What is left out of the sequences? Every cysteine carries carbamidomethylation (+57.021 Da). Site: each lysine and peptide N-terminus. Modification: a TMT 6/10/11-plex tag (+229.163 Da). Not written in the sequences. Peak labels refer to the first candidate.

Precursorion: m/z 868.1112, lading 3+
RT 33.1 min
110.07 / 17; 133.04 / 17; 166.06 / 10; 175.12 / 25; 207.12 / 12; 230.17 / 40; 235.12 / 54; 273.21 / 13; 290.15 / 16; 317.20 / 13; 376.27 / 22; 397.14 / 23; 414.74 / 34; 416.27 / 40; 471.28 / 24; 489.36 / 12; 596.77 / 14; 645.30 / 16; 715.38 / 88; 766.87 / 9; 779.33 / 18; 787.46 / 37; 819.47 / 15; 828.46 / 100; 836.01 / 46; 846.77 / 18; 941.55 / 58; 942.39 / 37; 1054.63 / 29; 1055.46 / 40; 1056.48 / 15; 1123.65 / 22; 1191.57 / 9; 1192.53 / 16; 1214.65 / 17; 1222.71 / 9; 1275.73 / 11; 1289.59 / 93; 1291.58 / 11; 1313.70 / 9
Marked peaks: y1 at 175.12, y2 at 290.15, y6 at 779.33, y7 at 942.39, y9 at 1192.53, y9^2 at 596.77, y10 at 1289.59, y10^2 at 645.30, b1 at 317.20, b2 at 416.27, b5 at 715.38, b6 at 828.46, b7 at 941.55, b8 at 1054.63, b9 at 1214.65, PH-CO internal at 207.12, PH internal at 235.12, imm(H) at 110.07, imm(C(cam)) at 133.04, whole tag at 230.17
Candidates:
1) SVPSDLLLCVPHLYSCLEDR - 0.99
Molecular formula: C111[13C]4H185N28[15N]O35S2; Mass error: -0.6 ppm; Intensity explained: 65%; Bonds covered: 13 of 19; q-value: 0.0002; Observed mass: 2601.312 Da

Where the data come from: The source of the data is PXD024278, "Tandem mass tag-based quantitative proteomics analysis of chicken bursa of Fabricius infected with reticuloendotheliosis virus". The analysed material came from Gallus gallus. Recorded for this sample: strain: specific-pathogen-free chicken; material: bursa of Fabricius; fraction: 5. Digestion protease: trypsin. Spectra were recorded on Q Exactive Plus using HCD fragmentation.